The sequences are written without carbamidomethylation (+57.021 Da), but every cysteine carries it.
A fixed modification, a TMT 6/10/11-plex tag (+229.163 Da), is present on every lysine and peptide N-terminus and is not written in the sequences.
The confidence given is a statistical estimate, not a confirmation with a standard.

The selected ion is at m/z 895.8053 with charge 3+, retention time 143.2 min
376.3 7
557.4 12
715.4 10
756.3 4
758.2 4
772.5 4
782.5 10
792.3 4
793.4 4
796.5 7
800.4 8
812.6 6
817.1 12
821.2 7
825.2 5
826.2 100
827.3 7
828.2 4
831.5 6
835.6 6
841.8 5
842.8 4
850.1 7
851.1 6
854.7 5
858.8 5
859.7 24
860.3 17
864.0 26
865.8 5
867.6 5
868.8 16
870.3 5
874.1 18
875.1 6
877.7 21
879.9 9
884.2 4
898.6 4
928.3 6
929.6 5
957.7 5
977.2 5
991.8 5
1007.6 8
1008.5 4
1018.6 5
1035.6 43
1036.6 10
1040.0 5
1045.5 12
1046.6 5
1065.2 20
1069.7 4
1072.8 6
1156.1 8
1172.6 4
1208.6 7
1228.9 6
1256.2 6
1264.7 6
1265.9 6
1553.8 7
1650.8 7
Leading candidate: IVDLNNHPPTFYGESGPQNK - 99%
Modified residues: only the fixed ones
Formula: C115[13C]8H187N29[15N]2O36
Theoretical neutral mass: 2684.3964 Da
Precursor mass error: -0.9 ppm
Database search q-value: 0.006
Source protein: Cadherin-related family member 1 (Cdhr1, Q8VHP6)
Measured neutral mass: 2684.394 Da
Order not fixed by the main ion series: I1-D3, L4-N6, P9-F11, G13-E14, P17-N19
Assigned peaks: 826.2 is y13^2; 1035.6 is b7; 859.7 is y6; 1065.2 is y17^2; 557.4 is b3; 817.1 is y13-H2O^2; 1045.5 is y8; 1036.6 is b7 13C; 715.4 is y4; 1007.6 is a7; 1208.6 is y9; 376.3 is y1; 1650.8 is y13; 1553.8 is y12; 821.2 is b12^2; 1046.6 is y8 13C; 957.7 is b15^2; 1018.6 is b7-NH3; 898.6 is b6; 772.5 is y5

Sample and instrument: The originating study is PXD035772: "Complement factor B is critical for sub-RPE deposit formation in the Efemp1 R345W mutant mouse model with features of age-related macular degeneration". The material is from Mus musculus. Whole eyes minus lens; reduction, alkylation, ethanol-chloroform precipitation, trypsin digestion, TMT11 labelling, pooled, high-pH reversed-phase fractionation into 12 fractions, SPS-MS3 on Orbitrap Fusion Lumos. Peptides were produced with trypsin as the protease. Instrument: Orbitrap Fusion Lumos, CID. MS2 resolution: low (0.5 m/z tolerance).